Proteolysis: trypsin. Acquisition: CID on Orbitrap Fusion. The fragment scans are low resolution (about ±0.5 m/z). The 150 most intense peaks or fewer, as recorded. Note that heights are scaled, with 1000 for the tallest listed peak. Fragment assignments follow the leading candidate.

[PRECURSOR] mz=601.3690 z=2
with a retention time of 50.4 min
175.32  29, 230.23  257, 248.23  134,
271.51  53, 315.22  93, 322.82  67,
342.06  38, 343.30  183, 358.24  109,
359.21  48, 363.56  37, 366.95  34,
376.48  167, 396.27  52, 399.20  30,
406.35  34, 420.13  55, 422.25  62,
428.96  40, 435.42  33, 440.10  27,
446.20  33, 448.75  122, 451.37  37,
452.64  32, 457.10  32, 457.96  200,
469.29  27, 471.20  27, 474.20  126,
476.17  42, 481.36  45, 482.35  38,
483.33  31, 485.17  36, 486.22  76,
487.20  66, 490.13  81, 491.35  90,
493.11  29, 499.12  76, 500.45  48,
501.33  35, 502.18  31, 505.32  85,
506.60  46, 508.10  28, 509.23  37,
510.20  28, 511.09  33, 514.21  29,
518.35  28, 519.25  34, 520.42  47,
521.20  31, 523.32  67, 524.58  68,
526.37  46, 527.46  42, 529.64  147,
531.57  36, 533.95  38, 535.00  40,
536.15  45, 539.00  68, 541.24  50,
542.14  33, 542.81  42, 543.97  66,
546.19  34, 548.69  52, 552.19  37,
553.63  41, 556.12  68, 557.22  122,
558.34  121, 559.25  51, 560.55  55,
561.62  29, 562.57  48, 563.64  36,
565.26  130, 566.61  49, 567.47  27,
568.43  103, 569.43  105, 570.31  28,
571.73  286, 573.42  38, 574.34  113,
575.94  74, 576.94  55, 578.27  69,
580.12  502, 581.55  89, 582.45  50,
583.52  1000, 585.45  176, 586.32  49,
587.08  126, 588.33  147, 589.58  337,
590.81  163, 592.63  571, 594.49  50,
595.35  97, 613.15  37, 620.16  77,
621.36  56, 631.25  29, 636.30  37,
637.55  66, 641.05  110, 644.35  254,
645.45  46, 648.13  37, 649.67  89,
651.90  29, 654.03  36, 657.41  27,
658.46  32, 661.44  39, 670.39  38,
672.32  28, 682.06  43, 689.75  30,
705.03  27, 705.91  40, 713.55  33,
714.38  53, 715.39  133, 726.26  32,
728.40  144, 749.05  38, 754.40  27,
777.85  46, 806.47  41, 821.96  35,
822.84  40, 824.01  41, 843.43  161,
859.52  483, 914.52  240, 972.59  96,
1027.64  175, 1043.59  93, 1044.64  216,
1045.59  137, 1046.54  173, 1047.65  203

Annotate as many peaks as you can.
558.34 (y5); 728.40 (y6); 859.52 (y7); 343.30 (b1); 474.20 (b2); 644.35 (b3); 715.39 (b4); 358.24 (b4^2); 843.43 (b5); 914.52 (b6); 1027.64 (b7); 541.24 (y5-17); 315.22 (a1); 592.63 (parent-18^2); 559.25 (y5 M+1); 645.45 (b3 M+1)

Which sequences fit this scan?
1. [TMT6plex]-IMK[Acetyl]AQALR (firm)

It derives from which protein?
Putative heat shock protein HSP 90-alpha A4 (HSP90AA4P, Q58FG1), residues 301 to 308; it is shared, with other genes numbering 3.

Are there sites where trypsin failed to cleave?
The peptide contains none.

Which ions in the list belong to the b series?
b1, b2, b3, b4, b5, b6 and b7.